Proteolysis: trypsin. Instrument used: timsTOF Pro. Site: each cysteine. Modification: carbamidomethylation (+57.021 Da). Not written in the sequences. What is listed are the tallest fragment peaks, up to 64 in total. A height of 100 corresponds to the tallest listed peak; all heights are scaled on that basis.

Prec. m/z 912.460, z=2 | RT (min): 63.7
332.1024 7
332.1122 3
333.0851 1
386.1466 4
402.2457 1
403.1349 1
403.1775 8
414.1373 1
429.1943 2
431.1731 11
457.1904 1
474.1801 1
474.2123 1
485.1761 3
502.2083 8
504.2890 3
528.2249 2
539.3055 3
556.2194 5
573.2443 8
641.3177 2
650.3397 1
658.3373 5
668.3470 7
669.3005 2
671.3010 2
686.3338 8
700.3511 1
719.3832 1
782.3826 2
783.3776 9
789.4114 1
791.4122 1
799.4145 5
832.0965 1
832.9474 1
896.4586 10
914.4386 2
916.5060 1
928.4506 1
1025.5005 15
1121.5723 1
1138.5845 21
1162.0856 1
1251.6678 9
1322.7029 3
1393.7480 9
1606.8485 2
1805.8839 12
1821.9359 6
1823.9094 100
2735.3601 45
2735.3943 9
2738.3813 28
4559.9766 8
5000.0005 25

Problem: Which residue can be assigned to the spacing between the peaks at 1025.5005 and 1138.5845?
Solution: Gap: 113.0840 | Match: leucine or isoleucine (L/I) | Residue mass: 113.0841

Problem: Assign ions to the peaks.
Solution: 402.2457 = y3, 539.3055 = y4, 668.3470 = y5, 783.3776 = y6, 896.4586 = y7, 1025.5005 = y8, 1138.5845 = y9, 1251.6678 = y10, 1322.7029 = y11, 1393.7480 = y12, 1606.8485 = y14, 332.1024 = b3, 431.1731 = b4, 502.2083 = b5, 573.2443 = b6, 686.3338 = b7, 799.4145 = b8, 928.4506 = b9, 650.3397 = y5-H2O, 485.1761 = b5-NH3, 556.2194 = b6-NH3, 669.3005 = b7-NH3, 782.3826 = b8-NH3, 403.1775 = a4, 474.2123 = a5, 658.3373 = a7, 1823.9094 = precursor

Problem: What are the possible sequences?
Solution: {"CGNVAAILELDEHLNR": 0.99}

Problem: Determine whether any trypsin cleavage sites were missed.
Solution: Zero.

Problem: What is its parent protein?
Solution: protein-serine/threonine phosphatase (EDS130_LOCUS1148, A0A813SA01, Adineta ricciae), residues 608 to 623; number of other genes with the same peptide: 8.

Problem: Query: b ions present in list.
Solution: b3, b4, b5, b6, b7, b8 and b9.